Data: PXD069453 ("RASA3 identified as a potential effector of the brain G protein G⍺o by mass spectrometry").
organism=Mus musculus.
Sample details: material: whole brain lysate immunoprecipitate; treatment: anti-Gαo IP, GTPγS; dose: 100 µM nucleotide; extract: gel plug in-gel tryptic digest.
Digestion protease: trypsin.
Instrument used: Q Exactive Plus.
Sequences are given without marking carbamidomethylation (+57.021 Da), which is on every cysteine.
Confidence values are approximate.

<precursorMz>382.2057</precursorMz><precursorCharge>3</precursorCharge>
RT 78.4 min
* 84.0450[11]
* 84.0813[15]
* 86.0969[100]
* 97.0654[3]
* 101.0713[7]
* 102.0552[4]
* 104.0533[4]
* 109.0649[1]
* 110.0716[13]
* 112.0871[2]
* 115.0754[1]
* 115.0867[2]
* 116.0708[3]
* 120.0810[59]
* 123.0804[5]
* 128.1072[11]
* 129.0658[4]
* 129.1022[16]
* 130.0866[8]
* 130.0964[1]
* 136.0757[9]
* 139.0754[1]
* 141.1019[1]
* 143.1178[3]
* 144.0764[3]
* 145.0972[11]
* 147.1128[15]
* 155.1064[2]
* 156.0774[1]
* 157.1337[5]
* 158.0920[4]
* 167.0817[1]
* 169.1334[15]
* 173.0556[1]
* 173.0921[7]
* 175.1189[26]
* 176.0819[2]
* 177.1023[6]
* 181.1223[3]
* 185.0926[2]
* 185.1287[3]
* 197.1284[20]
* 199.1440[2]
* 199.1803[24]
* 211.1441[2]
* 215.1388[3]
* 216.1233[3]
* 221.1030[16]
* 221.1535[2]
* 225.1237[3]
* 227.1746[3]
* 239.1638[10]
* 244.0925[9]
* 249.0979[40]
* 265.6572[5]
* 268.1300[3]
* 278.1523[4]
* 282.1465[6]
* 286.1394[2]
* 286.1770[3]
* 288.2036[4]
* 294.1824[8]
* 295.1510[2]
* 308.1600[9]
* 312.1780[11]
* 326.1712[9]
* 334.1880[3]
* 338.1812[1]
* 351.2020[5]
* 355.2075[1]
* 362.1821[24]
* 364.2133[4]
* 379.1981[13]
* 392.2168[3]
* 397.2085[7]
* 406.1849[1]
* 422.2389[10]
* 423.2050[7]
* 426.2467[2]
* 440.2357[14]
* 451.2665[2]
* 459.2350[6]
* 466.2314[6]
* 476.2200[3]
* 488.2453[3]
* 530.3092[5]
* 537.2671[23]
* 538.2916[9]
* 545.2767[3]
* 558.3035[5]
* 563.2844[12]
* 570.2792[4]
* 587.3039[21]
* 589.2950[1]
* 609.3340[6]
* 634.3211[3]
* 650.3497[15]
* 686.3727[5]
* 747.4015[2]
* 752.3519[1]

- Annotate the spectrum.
  y_1+ +R = 175.1189, y_2+ +H = 312.1780, y_3+ +Q = 440.2357, y_4+ +F = 587.3039, y_5+ +V = 686.3727, y_6++ +P = 392.2168, b_2+ +[Gln->pyro-Glu]-QH = 249.0979, b_3+ +L = 362.1821, b_4+ +P = 459.2350, b_5+ +V = 558.3035, y_1-NH3+ = 158.0920, y_2-NH3+ = 295.1510, y_3-NH3+ = 423.2050, y_4-NH3+ = 570.2792, a_1+ = 84.0450, a_2+ = 221.1030, a_3+ = 334.1880, a_5+ = 530.3092, int(PV-CO) = 169.1334, int(PV) = 197.1284, int(LP) = 211.1441, L/I immonium = 86.0969, Q immonium = 101.0713, H immonium = 110.0716, R-NH3 immonium = 112.0871, F immonium = 120.0810

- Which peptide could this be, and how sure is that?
  [Gln->pyro-Glu]-QHLPVFQHR
Confidence: 99%

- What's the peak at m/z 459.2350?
  m/z 459.2350, ion b_4+, the first 4 residues (QHLP), charge 1+.

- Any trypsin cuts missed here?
  No missed cleavages.

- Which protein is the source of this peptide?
  Deaminated glutathione amidase (Nit1, Q8VDK1), residues 302 to 310.

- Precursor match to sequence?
  Compared with the calculated m/z (382.2052), the error amounts to +1.3 ppm.